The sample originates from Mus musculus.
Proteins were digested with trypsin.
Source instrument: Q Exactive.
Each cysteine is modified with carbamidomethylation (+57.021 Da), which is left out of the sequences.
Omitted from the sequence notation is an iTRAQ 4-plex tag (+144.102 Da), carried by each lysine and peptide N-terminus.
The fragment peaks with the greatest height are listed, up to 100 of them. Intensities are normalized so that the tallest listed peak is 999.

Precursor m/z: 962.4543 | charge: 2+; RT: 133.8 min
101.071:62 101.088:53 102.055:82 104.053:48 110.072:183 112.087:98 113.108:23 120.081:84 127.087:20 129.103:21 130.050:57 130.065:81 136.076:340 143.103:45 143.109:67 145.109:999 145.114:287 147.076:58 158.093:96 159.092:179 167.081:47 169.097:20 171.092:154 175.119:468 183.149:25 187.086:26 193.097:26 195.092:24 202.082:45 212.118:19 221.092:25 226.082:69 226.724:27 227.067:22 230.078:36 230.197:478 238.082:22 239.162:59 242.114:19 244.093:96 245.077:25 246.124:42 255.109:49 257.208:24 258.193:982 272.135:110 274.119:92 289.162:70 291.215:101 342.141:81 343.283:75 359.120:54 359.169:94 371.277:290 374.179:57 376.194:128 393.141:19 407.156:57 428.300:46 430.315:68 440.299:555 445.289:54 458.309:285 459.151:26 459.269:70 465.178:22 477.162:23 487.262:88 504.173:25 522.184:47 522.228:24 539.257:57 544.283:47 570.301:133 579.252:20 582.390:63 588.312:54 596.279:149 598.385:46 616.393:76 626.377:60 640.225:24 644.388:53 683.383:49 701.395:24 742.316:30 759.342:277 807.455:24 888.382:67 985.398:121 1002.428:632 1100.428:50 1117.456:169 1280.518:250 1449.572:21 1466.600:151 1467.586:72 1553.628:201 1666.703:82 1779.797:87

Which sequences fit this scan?
LISWYDNEYGYSNR
Assignment confidence: firm

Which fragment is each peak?
immonium E (102.055) | immonium R-NH3 (112.087) | immonium Y (136.076) | cleaved tag (145.109) | y1-NH3 (158.093) | immonium W (159.092) | y1 (175.119) | internal-YG-CO (193.097) | internal-SN (202.082) | internal-YG (221.092) | internal-NE-H2O (226.082) | internal-DN (230.078) | a1 (230.197) | internal-NE (244.093) | internal-SW-CO (246.124) | b1 (258.193) | y2-NH3 (272.135) | internal-SW (274.119) | y2 (289.162) | a2 (343.283) | internal-DNE (359.120) | y3-NH3 (359.169) | b2 (371.277) | y3 (376.194) | internal-YDN (393.141) | internal-NEY (407.156) | a3 (430.315) | b3-H2O (440.299) | b3 (458.309) | internal-WYD (465.178) | internal-YDNE (522.184) | y4-NH3 (522.228) | y4 (539.257) | y5-NH3 (579.252) | y5 (596.279) | a4 (616.393) | b4-H2O (626.377) | b4 (644.388) | y6-NH3 (742.316) | y6 (759.342) | b5 (807.455) | y7 (888.382) | y8-NH3 (985.398) | y8 (1002.428) | y9-NH3 (1100.428) | y9 (1117.456) | y10 (1280.518) | y11-NH3 (1449.572) | y11 (1466.600) | y12 (1553.628) | y13 (1666.703)

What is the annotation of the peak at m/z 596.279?
The peak at m/z 596.279 is assigned to y5, which represents the last 5 residues (GYSNR), charge 1+.

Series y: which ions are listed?
y1, y2, y3, y4, y5, y6, y7, y8, y9, y10, y11, y12 and y13.